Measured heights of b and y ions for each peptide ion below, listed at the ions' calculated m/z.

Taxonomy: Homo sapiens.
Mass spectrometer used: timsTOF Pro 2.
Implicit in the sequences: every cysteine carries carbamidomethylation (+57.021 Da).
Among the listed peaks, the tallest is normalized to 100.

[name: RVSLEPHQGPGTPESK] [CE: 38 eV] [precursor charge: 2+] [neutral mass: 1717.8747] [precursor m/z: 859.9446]
# M/Z|Rel. Int.|ion
460.240|51.0|y4
772.384|58.2|y8
819.447|29.6|b7
900.442|33.7|y9
947.506|100.0|b8
$$$$

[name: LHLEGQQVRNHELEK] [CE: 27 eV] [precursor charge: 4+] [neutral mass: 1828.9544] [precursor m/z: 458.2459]
# M/Z|Rel. Int.|ion
251.150|83.6|b2
276.155|29.4|y2
364.234|61.4|b3
463.246|39.9|y7++
493.277|88.9|b4
550.298|72.6|b5
576.810|69.3|y9++
588.318|72.6|b10++
669.350|100.0|y11++
721.368|54.2|b12++
733.871|92.1|y12++
769.384|61.4|y6
1061.585|36.6|b9
$$$$

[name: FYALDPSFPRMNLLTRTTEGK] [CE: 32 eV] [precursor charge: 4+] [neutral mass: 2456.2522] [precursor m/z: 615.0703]
# M/Z|Rel. Int.|ion
311.139|72.1|b2
382.176|37.6|b3
610.287|23.9|b5
663.321|33.5|b11++
710.390|46.7|y12++
758.917|68.5|y13++
794.372|29.4|b7
832.451|58.4|y14++
875.967|69.0|y15++
924.493|100.0|y16++
982.007|73.1|y17++
1038.549|41.6|y18++
$$$$

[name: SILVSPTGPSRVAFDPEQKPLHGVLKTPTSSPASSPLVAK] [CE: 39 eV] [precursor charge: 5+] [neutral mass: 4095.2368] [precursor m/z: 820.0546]
# M/Z|Rel. Int.|ion
314.207|100.0|b3
317.218|54.1|y3
413.276|71.2|b4
435.258|78.2|y9++
500.308|65.3|b5
527.355|40.0|y5
621.340|52.3|y13++
671.864|17.1|y14++
701.419|44.7|y7
755.430|35.3|b8
772.456|53.5|y8
869.509|41.8|y9
870.499|51.2|y18++
939.028|56.5|y19++
956.541|28.8|y10
995.570|68.8|y20++
1044.097|32.9|y21++
1179.134|76.5|b22++
1241.674|38.2|y13
1342.734|44.1|y26++
1470.816|34.1|y15
$$$$

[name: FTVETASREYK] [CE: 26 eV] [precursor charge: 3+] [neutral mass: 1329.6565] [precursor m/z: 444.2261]
# M/Z|Rel. Int.|ion
249.123|50.5|b2
310.176|19.2|y2
427.722|59.4|y7++
492.243|38.0|y8++
541.777|100.0|y9++
592.301|42.1|y10++
595.320|15.5|y4
682.352|42.8|y5
753.389|8.1|y6
854.437|43.2|y7
892.452|11.4|b8
983.479|29.9|y8
1082.548|44.3|y9
$$$$

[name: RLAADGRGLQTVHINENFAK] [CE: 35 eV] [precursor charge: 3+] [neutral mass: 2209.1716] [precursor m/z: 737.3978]
# M/Z|Rel. Int.|ion
412.267|80.0|b4
479.261|25.0|y4
519.794|69.2|b10++
527.294|75.8|b5
608.304|63.3|y5
619.852|84.2|b12++
740.416|67.5|b7
744.923|95.0|b14++
801.945|90.8|b15++
835.431|79.2|y7
842.450|99.2|y15++
866.466|100.0|b16++
923.488|81.7|b17++
1032.540|29.2|b19++
$$$$

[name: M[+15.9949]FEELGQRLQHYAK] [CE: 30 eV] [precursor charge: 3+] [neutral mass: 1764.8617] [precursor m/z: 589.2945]
# M/Z|Rel. Int.|ion
295.111|44.0|b2
380.211|63.3|y6++
381.213|79.3|y3
424.154|38.5|b3
458.262|43.1|y7++
550.802|67.9|y9++
553.196|4.6|b4
607.344|36.7|y10++
671.865|66.1|y11++
693.335|22.9|b11++
736.386|100.0|y12++
759.415|30.3|y6
809.920|88.5|y13++
810.385|39.9|b13++
1100.596|38.1|y9
1248.604|4.6|b10
$$$$

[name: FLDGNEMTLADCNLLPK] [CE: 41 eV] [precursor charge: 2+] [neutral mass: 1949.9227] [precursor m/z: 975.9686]
# M/Z|Rel. Int.|ion
244.166|100.0|y2
357.250|60.9|y3
433.208|64.4|b4
547.251|65.1|b5
676.294|63.0|b6
744.407|69.9|y6
807.334|45.2|b7
859.434|46.6|y7
908.382|50.7|b8
930.471|39.7|y8
1021.466|33.6|b9
1043.555|51.4|y9
1092.503|53.4|b10
1144.603|11.0|y10
1207.530|89.1|b11
1275.644|34.3|y11
1367.561|35.6|b12
1404.686|53.4|y12
1690.777|31.5|y15
$$$$

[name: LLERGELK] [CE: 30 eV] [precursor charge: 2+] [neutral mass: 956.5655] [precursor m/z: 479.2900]
# M/Z|Rel. Int.|ion
260.197|18.1|y2
446.261|21.4|y4
512.319|14.6|b4
569.341|11.1|b5
602.362|18.4|y5
698.383|100.0|b6
731.405|33.4|y6
811.467|32.6|b7
844.489|68.2|y7
$$$$